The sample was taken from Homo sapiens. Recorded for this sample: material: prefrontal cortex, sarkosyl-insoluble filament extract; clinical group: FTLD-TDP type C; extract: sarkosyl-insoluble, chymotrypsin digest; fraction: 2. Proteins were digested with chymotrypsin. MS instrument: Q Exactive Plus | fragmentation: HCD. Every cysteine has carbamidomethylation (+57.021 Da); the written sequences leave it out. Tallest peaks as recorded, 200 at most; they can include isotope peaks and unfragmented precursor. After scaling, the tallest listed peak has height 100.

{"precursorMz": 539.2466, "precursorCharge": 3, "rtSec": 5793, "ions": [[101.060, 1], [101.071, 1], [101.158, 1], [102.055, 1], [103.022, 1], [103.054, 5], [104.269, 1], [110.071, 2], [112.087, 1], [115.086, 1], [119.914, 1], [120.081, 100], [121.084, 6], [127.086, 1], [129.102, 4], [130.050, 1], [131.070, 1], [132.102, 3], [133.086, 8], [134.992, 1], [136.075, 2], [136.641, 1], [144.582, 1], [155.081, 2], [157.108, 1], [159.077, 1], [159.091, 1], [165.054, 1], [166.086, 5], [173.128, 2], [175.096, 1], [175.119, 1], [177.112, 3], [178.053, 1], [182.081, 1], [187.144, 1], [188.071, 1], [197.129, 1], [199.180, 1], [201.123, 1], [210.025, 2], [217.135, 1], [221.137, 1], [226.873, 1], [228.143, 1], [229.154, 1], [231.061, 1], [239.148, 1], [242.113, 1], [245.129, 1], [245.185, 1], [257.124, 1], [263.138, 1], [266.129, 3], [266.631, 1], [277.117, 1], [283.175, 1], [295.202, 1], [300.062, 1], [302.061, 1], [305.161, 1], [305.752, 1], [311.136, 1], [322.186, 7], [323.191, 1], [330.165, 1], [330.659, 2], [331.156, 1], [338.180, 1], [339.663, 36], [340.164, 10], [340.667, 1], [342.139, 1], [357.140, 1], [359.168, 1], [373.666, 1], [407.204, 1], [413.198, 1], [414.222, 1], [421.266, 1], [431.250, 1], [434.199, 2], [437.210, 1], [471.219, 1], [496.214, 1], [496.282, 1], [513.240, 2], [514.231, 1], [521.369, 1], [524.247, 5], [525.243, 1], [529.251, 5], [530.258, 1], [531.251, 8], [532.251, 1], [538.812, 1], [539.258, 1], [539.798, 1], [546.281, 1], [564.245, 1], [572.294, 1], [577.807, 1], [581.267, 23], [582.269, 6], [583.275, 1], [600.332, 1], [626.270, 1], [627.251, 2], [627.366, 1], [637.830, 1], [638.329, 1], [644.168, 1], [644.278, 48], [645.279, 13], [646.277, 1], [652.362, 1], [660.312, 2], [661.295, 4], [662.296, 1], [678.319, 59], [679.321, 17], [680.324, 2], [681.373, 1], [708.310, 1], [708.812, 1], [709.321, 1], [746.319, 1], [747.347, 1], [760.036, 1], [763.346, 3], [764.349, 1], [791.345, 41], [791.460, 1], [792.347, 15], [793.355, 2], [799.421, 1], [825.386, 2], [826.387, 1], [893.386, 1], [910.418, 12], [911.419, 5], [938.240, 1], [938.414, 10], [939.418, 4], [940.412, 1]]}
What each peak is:
* 166.086 = y1 +F
* 322.186 = y2 +R
* 437.210 = y3 +D
* 524.247 = y4 +S
* 581.267 = y5 +G
* 678.319 = y6 +P
* 339.663 = y6++
* 825.386 = y7 +F
* 413.198 = y7++
* 228.143 = b2 +RA
* 414.222 = b3 +W
* 529.251 = b4 +D
* 644.278 = b5 +D
* 791.345 = b6 +F
* 938.414 = b7 +F
* 305.161 = y2-NH3
* 564.245 = y5-NH3
* 660.312 = y6-H2O
* 661.295 = y6-NH3
* 330.659 = y6-H2O++
* 626.270 = b5-H2O
* 627.251 = b5-NH3
* 763.346 = a6
* 910.418 = a7
* 127.086 = PG-CO internal
* 155.081 = PG internal
* 217.135 = FP-CO internal
* 231.061 = DD internal
* 242.113 = PGS internal
* 245.129 = FP internal
* 357.140 = PGSD internal
* 359.168 = SDR internal
* 513.240 = PGSDR internal
* 112.087 = R-NH3 immonium
* 120.081 = F immonium
* 159.091 = W immonium
* 121.084 = F immonium M+1
* 323.191 = y2 M+1
* 340.164 = y6++ M+1
* 340.667 = y6++ M+2
* 530.258 = b4 M+1
* 582.269 = y5 M+1
* 583.275 = y5 M+2
* 645.279 = b5 M+1
* 646.277 = b5 M+2
* 662.296 = y6-NH3 M+1
* 679.321 = y6 M+1
* 680.324 = y6 M+2
* 764.349 = a6 M+1
* 792.347 = b6 M+1
* 793.355 = b6 M+2
* 826.387 = y7 M+1
* 911.419 = a7 M+1
* 939.418 = b7 M+1
Proposed sequence: RAWDDFFPGSDRF
Confidence: 0.99
Other candidates: none found
Modified residues: none
Precursor mass error: -2.2 ppm
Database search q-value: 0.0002